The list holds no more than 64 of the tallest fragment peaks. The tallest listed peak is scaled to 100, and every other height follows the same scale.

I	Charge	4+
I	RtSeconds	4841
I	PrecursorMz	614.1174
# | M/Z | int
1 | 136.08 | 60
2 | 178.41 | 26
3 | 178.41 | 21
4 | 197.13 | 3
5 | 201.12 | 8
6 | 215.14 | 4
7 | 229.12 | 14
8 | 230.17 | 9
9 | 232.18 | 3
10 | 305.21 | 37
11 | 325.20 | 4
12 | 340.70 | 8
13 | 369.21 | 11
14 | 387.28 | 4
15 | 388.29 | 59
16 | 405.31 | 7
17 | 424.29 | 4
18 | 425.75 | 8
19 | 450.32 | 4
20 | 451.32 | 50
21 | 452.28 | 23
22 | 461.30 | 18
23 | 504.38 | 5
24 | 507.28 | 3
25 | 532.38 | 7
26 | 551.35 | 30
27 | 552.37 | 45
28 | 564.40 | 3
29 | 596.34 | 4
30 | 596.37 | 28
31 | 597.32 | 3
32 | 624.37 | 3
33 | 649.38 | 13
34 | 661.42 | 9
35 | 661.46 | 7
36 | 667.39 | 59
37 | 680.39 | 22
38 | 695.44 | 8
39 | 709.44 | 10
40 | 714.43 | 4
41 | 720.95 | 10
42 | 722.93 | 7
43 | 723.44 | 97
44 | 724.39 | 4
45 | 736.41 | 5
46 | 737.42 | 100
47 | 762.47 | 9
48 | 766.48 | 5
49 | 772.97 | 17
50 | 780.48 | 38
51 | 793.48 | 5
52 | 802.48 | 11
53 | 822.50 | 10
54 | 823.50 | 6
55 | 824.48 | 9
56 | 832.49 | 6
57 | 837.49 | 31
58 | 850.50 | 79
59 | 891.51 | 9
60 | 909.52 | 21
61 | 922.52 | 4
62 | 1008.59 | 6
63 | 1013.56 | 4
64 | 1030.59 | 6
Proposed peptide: [TMTpro]-FVEGLYK[TMTpro]VELDTK[TMTpro]
ID confidence: about even
Not ruled out: [TMTpro]-FVEGIYK[TMTpro]VEIDTK[TMTpro] (about even)
These differ only by I and L, which have the same mass.
Precursor neutral mass: 2452.440 Da
Assignments (top candidate): 136.08 = imm Y | 201.12 = internal-VE-CO | 229.12 = internal-VE | 305.21 = intact tag | 325.20 = y3-H2O++ | 424.29 = a1 | 451.32 = y1 | 452.28 = b1 | 504.38 = internal-K[TMTpro]V-CO | 532.38 = internal-K[TMTpro]V | 551.35 = b2 | 552.37 = y2 | 596.37 = internal-YK[TMTpro] | 649.38 = y3-H2O | 661.42 = internal-K[TMTpro]VE | 667.39 = y3 | 680.39 = b3 | 695.44 = internal-YK[TMTpro]V | 714.43 = b7-H2O++ | 720.95 = y7++ | 723.44 = b7++ | 737.42 = b4 | 762.47 = y4-H2O | 766.48 = internal-GLYK[TMTpro] | 772.97 = b8++ | 780.48 = y4 | 793.48 = y8-H2O++ | 802.48 = y8++ | 822.50 = a5 | 824.48 = internal-YK[TMTpro]VE | 832.49 = b5-H2O | 837.49 = b9++ | 850.50 = b5 | 891.51 = y5-H2O | 909.52 = y5 | 1008.59 = y6 | 1013.56 = b6

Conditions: Sample from Homo sapiens. The sample: strain: HCT116; material: cell lysate; extract: soluble fraction after 48-58 °C heat gradient; multiplexed treatments: water control, O-acetyl-ADP-ribose, ADP-ribose, nicotinamide, NAD, AMP (1 mM each). Protease for the digest: trypsin. Instrument: Orbitrap Fusion Lumos; fragmentation: HCD.